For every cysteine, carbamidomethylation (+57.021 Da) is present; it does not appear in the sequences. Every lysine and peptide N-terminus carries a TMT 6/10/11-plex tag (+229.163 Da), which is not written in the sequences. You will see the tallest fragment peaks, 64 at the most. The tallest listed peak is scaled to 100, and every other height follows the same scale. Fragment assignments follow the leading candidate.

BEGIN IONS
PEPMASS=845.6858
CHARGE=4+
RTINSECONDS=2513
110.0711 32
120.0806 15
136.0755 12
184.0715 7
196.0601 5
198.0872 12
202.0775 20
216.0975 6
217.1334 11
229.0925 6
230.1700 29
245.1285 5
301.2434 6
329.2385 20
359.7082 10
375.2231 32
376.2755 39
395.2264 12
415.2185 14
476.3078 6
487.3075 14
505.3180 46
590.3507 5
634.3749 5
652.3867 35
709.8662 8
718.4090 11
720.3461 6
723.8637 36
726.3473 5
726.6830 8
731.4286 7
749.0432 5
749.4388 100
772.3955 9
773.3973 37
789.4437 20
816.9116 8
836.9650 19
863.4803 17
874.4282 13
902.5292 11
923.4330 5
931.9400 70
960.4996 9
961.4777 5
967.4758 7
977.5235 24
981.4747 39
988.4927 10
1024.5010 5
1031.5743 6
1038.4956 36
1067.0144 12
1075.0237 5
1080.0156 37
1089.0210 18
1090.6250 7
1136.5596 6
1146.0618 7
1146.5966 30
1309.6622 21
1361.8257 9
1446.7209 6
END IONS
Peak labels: immonium H at 110.0711; immonium F at 120.0806; immonium Y at 136.0755; int NT-H2O at 198.0872; int NT at 216.0975; int PF-CO at 217.1334; int NN at 229.0925; tag ion at 230.1700; int PF at 245.1285; a1 at 301.2434; b1 at 329.2385; y4^2+ at 375.2231; y1 at 376.2755; b2 at 476.3078; y2-H2O at 487.3075; y2 at 505.3180; b3 at 590.3507; y3-H2O at 634.3749; y3 at 652.3867; b4 at 718.4090; b10^2+ at 723.8637; y4-H2O at 731.4286; y4 at 749.4388; b11^2+ at 773.3973; b5 at 789.4437; b12^2+ at 816.9116; y5 at 863.4803; b13^2+ at 874.4282; b6 at 902.5292; b14-NH3^2+ at 923.4330; b14^2+ at 931.9400; y6-NH3 at 960.4996; y6 at 977.5235; b15^2+ at 981.4747; b7 at 1031.5743; b16^2+ at 1038.4956; b17-H2O^2+ at 1080.0156; b17^2+ at 1089.0210; b18-H2O^2+ at 1136.5596; b8 at 1146.5966; b9 at 1309.6622; b10 at 1446.7209
Peptide call: VFNQAIEDYHVSDDVNTLINNPFEK
Certainty: confident
Elemental formula: C146[13C]8H233N35[15N]2O48
Error: +0.1 ppm
Explained intensity: 82%
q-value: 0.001
Measured neutral mass: 3378.714 Da

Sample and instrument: Sample from Chryseobacterium sp. P567. Sample conditions: strain: WX1; material: cells; time: 24 h; medium: doxycycline degradation medium. Enzyme: trypsin. Data were collected with HCD fragmentation on Orbitrap Exploris 480.